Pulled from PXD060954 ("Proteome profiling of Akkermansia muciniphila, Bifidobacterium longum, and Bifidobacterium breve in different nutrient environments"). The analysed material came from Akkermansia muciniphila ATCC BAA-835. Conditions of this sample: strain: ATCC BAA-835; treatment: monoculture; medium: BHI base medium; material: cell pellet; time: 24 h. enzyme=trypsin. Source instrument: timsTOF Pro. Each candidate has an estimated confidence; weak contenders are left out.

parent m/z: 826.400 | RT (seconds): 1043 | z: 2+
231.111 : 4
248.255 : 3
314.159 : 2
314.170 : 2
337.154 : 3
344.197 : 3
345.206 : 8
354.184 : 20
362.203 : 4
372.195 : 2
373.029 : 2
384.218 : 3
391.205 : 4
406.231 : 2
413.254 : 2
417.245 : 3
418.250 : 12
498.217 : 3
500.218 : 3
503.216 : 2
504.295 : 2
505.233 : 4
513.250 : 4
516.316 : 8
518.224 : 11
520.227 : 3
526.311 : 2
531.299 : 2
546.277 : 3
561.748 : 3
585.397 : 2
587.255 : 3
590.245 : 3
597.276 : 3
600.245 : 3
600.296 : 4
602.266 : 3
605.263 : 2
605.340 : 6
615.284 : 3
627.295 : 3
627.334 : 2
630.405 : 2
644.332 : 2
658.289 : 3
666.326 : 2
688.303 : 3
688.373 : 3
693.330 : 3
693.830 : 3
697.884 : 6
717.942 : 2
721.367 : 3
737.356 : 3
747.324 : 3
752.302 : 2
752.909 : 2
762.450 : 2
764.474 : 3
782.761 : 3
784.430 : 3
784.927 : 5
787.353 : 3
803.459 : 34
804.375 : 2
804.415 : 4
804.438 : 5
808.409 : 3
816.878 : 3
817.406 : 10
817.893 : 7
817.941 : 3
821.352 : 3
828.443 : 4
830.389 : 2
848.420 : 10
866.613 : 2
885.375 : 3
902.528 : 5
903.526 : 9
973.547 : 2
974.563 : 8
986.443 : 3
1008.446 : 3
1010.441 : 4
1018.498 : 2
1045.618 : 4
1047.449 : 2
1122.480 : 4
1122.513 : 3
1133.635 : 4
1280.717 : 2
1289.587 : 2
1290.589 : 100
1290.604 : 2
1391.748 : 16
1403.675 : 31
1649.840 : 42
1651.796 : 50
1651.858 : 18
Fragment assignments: y4 at 504.295 | y5 +T at 605.340 | y7 +QD at 848.420 | y8 +C[+57.0215] at 1008.446 | y9 +N at 1122.513 | y9++ at 561.748 | y10++ +A at 597.276 | y11 +P at 1290.589 | y12 +L at 1403.675 | b3 +FTL at 362.203 | b6 +PAN at 644.332 | b7 +C[+57.0215] at 804.375 | b9 +QD at 1047.449 | y12-H2O++ at 693.330 | y12-NH3++ at 693.830 | b2-H2O at 231.111 | b3-H2O at 344.197 | b7-NH3 at 787.353 | prec-H2O++ at 817.406 | prec-NH3++ at 817.893
ID: FTLPANC[+57.0215]QDTVVMR
ID confidence: almost certain, 99%
Modifications: carbamidomethylation on C7
Theoretical neutral mass: 1650.7858 Da
Cleavages seen: 8 of 13
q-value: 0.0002
Source protein: Glutamate decarboxylase (Amuc_0372, B2UN99)
Position in protein: 407-420
Protein's organism: Akkermansia muciniphila
Neutral mass: 1650.785 Da
Specificity: one end was not made by the enzyme
Residues whose order the peaks leave open: F1-T2, Q8-D9, V11-R14